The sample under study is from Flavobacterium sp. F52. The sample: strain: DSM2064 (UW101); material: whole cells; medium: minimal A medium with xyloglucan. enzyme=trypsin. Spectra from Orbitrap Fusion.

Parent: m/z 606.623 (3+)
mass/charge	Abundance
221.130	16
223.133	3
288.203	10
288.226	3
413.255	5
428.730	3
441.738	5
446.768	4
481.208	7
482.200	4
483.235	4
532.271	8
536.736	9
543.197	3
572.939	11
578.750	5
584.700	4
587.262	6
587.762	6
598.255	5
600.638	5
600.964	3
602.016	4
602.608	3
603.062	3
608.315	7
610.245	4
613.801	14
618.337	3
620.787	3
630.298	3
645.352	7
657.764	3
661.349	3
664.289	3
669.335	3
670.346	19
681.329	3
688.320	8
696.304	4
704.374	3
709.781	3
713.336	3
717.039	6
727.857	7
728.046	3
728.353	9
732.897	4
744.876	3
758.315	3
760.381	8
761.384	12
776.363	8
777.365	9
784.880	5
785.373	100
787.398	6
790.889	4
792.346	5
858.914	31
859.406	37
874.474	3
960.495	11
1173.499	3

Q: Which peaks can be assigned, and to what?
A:
mz,ion
288.203,y2+ +LR
532.271,y4+ +ED
645.352,y5+ +I
760.381,y6+ +D
960.495,y8+ +SL
613.801,y10++ +HE
670.346,y11++ +I
727.857,y12++ +D
785.373,y13++ +N[Deamidated]
858.914,y14++ +F
572.939,y14+++
1173.499,b10+
587.262,b10++
428.730,y7-NH3++
661.349,y11-H2O++
776.363,y13-H2O++
578.750,b10-NH3++
221.130,a2+
587.762,b10++ iso1
728.353,y12++ iso1

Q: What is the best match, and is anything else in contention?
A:
1) TFN[Deamidated]DIHESLDIEDLR	98%